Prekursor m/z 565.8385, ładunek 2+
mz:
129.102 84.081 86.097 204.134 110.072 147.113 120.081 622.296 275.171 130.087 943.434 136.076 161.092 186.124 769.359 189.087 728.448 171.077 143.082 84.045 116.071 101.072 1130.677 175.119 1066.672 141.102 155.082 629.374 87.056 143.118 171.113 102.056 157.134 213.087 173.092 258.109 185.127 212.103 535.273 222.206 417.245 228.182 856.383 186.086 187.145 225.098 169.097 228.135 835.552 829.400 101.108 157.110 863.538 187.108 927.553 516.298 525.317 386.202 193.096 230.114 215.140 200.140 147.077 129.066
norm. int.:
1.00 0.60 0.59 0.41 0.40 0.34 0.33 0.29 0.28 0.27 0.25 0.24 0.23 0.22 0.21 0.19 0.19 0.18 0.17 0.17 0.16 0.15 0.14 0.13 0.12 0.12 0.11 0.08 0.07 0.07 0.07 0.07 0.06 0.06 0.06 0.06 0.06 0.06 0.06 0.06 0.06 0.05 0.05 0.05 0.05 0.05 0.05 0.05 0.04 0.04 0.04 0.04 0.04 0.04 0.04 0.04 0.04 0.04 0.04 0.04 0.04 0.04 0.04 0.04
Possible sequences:
#1 RVM[Oxidation]LLVQAGK - near certain
Mods: oxidation on M3
Chemical formula: C49H91N15O13S
Calculated mass: 1129.6641 Da
Share of listed intensity explained: 50%
Residues the ladder does not order: R1-L4
Matched peaks: {"imm Q-NH3": 84.045, "imm K-NH3": 84.081, "imm L/I": 86.097, "imm Q": 101.072, "imm K": 101.108, "y1-H2O": 129.102, "y1-NH3": 130.087, "y1": 147.113, "y2-H2O": 186.124, "y2-NH3": 187.108, "y2": 204.134, "a2": 228.182, "y3": 275.171, "y4-NH3": 386.202, "b4": 516.298, "b5": 629.374, "b6": 728.448, "b8": 927.553, "prec": 1130.677}

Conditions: Sample source (organism): Verticillium dahliae JR2. Mycelium grown 5 days in potato dextrose medium; protein extraction, GFP-Trap agarose pull-down, chloroform-methanol extraction, trypsin digest with RapiGest, StageTip cleanup; nanoLC-MS/MS on Q Exactive HF (HCD), MaxQuant/Perseus label-free analysis. Sample details: strain: JR2; material: mycelium; medium: potato dextrose medium; time: 5 days growth; extract: GFP-Trap pull-down eluate. enzyme=trypsin. Note that the instrument was Q Exactive HF. Fragment m/z values are singly charged equivalents where a charge could be assigned, and as recorded otherwise.